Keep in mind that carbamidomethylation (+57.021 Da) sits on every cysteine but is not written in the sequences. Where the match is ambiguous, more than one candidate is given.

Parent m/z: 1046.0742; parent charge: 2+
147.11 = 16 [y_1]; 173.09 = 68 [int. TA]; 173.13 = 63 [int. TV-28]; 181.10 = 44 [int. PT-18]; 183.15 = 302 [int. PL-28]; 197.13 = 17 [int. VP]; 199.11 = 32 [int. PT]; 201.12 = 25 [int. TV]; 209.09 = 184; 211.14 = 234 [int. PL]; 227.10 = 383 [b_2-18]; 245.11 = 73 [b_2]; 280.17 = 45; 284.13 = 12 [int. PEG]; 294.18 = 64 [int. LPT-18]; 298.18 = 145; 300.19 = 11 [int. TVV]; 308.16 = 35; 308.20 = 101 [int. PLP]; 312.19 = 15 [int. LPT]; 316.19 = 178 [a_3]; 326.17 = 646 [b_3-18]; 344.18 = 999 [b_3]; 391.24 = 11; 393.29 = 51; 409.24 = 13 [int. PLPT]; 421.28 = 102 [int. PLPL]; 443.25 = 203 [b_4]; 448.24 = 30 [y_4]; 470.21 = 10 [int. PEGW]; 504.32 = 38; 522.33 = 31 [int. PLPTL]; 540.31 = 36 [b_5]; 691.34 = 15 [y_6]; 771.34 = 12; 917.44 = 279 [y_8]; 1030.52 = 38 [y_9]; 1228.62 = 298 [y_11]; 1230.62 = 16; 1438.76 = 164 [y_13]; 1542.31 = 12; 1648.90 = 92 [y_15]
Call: (ac)-TTVVPLPLPTLPEGWTAEK
Conf.: 0.99
Formula: C98H155N21O29 | Theoretical neutral mass: 2090.1300 Da | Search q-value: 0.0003 | Order not shown by the fragments: T1-T2, P7-L8, P9-T10, P12-E13, G14-W15, T16-E18

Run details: Biological source: Sordaria macrospora. Sample details: material: mycelium, biotin affinity-enriched proteins; medium: Biomalt maize medium. Protease: trypsin. The mass spectrometer used for acquisition was Q Exactive HF. Charge deconvolution was applied to those fragments whose charge was readable.